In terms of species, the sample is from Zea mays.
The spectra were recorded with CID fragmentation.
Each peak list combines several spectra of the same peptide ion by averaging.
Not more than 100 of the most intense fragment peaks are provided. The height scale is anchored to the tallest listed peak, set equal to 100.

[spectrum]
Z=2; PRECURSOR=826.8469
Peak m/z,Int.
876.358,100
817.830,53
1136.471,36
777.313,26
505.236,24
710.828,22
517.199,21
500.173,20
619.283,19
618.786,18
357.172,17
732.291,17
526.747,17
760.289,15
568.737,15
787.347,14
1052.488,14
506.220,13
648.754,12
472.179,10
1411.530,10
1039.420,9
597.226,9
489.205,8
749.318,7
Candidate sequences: {"QIDC(cam)PYPC(cam)NPTC(cam)K": 0.99}
Modified residues: carbamidomethylation on C4, carbamidomethylation on C8 and carbamidomethylation on C12
Elemental formula: C68H105N19O23S3
Monoisotopic mass: 1651.6793 Da
Residues the ladder does not order: Q1-I2, P7-C8, P10-K13
What each peak is: 876.358: y7, 817.830: p-H2O^2+, 1136.471: y9, 777.313: b6, 505.236: y4, 517.199: b4, 500.173: b4-NH3, 619.283: y5, 357.172: b3, 760.289: b6-NH3, 568.737: y9^2+, 648.754: y10^2+, 1411.530: y11, 1039.420: y8, 597.226: b5-NH3, 489.205: a4, 749.318: a6